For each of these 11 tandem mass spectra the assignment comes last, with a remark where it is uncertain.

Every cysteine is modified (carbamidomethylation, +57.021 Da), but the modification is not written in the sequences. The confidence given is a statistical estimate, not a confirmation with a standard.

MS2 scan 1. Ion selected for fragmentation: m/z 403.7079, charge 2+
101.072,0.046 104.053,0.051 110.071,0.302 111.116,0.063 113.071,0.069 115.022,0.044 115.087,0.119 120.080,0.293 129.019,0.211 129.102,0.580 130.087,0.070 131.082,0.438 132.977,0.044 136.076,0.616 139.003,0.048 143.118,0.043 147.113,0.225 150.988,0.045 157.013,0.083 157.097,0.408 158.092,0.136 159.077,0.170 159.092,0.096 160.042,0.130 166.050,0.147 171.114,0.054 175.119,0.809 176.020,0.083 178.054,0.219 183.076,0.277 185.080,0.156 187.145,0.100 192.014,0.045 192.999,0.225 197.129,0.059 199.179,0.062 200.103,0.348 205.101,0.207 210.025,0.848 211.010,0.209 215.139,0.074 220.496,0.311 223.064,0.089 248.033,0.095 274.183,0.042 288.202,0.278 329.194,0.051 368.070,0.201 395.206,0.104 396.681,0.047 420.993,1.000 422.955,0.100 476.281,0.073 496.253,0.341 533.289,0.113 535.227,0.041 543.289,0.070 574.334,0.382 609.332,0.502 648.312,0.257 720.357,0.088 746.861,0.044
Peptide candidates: unidentified

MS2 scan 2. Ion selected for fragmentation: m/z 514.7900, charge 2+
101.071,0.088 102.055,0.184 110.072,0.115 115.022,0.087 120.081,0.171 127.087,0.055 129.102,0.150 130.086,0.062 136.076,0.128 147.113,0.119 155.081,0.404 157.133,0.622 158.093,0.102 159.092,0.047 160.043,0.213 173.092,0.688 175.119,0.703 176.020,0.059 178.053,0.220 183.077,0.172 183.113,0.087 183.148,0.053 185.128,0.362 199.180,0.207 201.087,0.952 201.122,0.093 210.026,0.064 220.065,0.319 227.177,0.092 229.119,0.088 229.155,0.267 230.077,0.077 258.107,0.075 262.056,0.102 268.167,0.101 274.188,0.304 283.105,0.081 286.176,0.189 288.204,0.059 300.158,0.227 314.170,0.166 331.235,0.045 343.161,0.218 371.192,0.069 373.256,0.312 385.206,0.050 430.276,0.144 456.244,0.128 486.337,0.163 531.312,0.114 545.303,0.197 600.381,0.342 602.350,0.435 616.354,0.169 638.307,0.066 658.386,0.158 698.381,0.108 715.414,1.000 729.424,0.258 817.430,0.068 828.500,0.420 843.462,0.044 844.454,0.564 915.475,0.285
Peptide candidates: {"LADALQELR": 0.95}
Fragment assignments:
ion	m/z
imm. Q	101.071
imm. E	102.055
a2	157.133
y1-17	158.093
y1	175.119
b2	185.128
internal ADA	258.107
y2	288.204
b3	300.158
b4	371.192
y4	545.303
y5	658.386
y6	729.424
y7	844.454
y8	915.475

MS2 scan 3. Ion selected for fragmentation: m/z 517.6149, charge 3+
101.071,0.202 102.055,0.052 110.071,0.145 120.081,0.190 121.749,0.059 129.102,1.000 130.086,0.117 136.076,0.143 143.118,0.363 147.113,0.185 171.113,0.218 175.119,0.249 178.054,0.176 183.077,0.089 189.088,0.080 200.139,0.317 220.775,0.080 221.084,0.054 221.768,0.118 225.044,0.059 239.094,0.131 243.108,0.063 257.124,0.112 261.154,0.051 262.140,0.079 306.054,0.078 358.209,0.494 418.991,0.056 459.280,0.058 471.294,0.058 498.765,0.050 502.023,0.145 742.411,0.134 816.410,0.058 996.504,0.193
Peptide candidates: {"VAQGAKPGEGGQLPGGK": 0.90}
Fragment assignments:
ion	m/z
imm. Q	101.071
imm. E	102.055
y1-18	129.102
y1-17	130.086
a2	143.118
y1	147.113
b2	171.113
internal GGQ	243.108
internal AQG	257.124
y3	261.154
y4	358.209
y5	471.294
y11	996.504

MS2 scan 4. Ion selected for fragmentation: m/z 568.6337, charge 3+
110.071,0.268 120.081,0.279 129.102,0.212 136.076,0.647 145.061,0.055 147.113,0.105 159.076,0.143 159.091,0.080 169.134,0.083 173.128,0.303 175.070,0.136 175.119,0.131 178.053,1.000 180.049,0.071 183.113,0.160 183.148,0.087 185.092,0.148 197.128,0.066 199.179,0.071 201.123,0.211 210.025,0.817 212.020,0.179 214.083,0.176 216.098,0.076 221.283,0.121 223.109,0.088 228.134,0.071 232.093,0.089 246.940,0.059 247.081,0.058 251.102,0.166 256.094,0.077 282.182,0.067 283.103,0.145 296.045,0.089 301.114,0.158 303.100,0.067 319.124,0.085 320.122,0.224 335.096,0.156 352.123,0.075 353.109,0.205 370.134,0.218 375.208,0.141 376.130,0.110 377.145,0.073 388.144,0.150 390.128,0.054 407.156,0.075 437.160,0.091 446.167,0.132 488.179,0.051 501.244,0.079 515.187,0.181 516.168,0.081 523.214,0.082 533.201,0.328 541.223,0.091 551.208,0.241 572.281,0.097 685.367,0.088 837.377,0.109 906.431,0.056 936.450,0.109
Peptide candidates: {"INPQHSLTGALAYYR": 0.70}
Fragment assignments:
ion	m/z
imm. H	110.071
imm. Y	136.076
y1	175.119
b2	228.134
y3	501.244
y4	572.281
y5	685.367

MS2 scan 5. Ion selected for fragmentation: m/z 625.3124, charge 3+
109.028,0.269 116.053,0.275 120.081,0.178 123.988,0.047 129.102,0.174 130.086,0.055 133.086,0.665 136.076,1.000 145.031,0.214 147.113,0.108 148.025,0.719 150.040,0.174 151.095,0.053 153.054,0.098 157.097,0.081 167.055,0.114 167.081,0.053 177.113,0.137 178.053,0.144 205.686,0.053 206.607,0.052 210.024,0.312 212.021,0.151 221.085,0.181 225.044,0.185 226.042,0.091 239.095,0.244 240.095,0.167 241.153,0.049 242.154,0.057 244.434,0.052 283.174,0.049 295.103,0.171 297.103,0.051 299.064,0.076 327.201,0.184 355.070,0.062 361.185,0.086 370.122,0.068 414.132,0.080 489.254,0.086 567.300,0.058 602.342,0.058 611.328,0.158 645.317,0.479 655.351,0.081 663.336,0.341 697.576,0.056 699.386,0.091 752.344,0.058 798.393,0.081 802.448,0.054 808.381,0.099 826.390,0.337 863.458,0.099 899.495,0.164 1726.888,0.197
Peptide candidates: unassigned

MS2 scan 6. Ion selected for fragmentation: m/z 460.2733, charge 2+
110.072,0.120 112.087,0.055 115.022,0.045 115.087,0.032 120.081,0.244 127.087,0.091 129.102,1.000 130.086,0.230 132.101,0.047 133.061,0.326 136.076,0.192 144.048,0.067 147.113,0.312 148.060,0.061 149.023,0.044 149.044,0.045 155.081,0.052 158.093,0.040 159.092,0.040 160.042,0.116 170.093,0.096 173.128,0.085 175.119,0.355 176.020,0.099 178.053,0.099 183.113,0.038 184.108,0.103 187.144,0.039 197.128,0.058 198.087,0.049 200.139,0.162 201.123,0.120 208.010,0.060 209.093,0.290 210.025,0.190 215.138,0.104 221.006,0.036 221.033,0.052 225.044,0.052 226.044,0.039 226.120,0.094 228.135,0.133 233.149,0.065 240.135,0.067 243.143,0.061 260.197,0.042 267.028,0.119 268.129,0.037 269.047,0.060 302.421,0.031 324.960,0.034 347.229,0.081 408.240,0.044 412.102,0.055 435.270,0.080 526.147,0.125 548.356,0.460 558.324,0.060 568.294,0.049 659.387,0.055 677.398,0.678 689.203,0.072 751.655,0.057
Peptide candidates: unassigned

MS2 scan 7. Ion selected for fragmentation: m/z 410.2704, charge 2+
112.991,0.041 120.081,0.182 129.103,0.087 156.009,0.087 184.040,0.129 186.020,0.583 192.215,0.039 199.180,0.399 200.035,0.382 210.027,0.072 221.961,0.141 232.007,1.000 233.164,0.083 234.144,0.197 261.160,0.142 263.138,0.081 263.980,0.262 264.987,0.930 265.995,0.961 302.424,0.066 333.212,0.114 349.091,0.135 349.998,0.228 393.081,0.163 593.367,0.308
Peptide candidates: none found

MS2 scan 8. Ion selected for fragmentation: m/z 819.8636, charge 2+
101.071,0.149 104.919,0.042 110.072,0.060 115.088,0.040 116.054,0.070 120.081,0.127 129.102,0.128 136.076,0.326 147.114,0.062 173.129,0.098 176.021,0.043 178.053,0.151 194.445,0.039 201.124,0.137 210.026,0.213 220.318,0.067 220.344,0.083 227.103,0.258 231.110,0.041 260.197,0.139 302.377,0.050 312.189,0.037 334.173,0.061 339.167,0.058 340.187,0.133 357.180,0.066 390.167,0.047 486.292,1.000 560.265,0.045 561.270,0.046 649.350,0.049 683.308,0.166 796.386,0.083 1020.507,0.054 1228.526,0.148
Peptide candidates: unassigned

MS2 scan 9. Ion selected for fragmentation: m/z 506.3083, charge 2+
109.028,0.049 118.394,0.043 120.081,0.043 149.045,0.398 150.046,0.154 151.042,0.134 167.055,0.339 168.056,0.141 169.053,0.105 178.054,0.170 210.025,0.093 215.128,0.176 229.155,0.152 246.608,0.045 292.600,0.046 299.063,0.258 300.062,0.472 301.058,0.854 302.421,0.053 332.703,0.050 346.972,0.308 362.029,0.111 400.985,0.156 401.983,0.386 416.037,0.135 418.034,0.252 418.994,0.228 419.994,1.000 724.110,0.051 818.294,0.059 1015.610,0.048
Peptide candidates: {"TVLEQVLPI": 0.45}
Fragment assignments:
ion	m/z
y2	229.155

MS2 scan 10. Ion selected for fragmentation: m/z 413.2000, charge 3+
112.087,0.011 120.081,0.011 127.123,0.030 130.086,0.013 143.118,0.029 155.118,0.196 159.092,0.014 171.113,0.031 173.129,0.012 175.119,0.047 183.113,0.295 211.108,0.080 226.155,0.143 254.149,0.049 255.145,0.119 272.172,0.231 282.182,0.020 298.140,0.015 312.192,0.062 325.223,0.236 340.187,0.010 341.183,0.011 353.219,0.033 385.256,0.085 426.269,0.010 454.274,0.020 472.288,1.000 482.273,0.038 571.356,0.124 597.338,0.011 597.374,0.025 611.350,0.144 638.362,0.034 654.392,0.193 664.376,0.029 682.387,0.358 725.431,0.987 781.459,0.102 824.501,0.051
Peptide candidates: unassigned

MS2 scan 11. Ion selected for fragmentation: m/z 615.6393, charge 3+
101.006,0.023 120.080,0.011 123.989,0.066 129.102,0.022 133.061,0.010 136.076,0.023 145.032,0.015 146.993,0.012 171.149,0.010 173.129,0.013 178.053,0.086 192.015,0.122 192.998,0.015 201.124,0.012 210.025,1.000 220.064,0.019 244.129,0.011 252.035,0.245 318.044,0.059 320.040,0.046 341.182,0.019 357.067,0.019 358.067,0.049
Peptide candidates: none found

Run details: The digestion used trypsin. MS/MS acquired on Orbitrap Fusion. Fragments with a clear isotope pattern were recalculated as singly charged ions.